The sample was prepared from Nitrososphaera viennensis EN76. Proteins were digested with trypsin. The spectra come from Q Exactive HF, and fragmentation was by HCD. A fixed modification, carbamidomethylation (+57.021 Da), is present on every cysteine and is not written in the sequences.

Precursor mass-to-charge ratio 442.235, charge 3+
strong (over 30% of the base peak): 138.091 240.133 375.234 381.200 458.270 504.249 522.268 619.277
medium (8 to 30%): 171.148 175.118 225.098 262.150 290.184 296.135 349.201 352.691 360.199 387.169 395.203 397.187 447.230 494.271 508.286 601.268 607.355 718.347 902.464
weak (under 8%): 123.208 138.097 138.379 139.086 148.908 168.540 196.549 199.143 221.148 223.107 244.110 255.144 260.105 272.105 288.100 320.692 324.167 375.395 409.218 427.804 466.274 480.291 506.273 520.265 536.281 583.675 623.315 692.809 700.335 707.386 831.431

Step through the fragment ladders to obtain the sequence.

Precursor record: m/z 442.235 | charge 3+ | neutral mass 1323.683 Da.

The y series is read from the C-terminus and starts from water plus a proton (19.018):
y1 175.118: +156.100 = R
y3 360.199: +185.081 = a gap consistent with A + N, or G + Q
y4 447.230: +87.031 = S
y5 504.249: +57.019 = G
y6 619.277: +115.028 = D
y7 718.347: +99.070 = V
y8 831.431: +113.084 = L/I
y9 902.464: +71.033 = A
Last y -> MH+ (whole peptide): 422.23 = a gap (residues unknown)

b ions: N-terminus first, starting mass one proton (1.007):
b2 199.143: +198.136 = tentatively V + V
b? 494.271: +295.128 = a gap (residues unknown)
b? 607.355: +113.084 = L/I

Given the precursor mass, the b ion at 199.143 and the y ion at 902.464 break bonds that are 224.09 apart: a gap consistent with H + S

The steps fix (198.136 Da)(224.09 Da)ALVDGS(185.081 Da)R, where a mass stands for residues that they leave open. L stands for leucine or isoleucine, which have the same mass.

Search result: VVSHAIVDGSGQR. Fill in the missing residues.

VV weighs 198.137, for the gap of 198.136.
SH weighs 224.091, for the gap of 224.09.
GQ weighs 185.080, for the gap of 185.081.
The peptide's calculated mass is 1323.690 Da.

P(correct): 99%
Ion assignments:
a2	171.148
y1	175.118
b2	199.143
internal SHA	296.135
internal VSH	324.167
y3	360.199
internal VSHA	395.203
internal SHAI	409.218
y4	447.230
a5	466.274
b5	494.271
y5	504.249
y10 2+	520.265
y6-H2O	601.268
b6	607.355
y6	619.277
y7-H2O	700.335
y7	718.347
y8	831.431
y9	902.464